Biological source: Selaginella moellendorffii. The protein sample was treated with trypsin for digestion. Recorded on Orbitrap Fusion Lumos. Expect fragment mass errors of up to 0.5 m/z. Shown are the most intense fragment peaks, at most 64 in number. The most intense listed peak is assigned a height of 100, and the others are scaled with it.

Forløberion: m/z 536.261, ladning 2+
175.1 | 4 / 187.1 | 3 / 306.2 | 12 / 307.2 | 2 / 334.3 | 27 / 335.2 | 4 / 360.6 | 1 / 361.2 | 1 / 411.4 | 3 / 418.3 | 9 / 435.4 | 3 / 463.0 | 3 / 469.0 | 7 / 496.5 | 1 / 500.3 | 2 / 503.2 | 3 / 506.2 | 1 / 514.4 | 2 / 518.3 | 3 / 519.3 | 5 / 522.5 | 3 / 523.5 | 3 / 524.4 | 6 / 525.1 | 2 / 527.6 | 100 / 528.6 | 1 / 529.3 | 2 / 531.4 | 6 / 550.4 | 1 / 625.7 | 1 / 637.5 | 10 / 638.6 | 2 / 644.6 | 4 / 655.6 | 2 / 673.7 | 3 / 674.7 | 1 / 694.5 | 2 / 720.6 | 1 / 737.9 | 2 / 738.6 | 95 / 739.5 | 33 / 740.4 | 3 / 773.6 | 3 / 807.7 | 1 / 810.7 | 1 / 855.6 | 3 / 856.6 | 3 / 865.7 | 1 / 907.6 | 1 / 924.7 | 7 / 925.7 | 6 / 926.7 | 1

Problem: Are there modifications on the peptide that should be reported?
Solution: Nope.

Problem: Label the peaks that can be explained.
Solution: 637.5 is y5; 738.6 is y6 +T; 924.7 is y7 +W; 463.0 is y7 2+; 334.3 is b2 +FW; 435.4 is b3 +T; 418.3 is b3-NH3; 306.2 is a2; 527.6 is precursor-H2O 2+; 638.6 is y5 isotope; 739.5 is y6 isotope

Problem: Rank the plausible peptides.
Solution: FWTDFIDK [very strong]

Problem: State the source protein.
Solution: glutathione transferase (SELMODRAFT_111186, D8S8P7), residues 100 to 107; the same sequence is also encoded elsewhere (other genes: 8).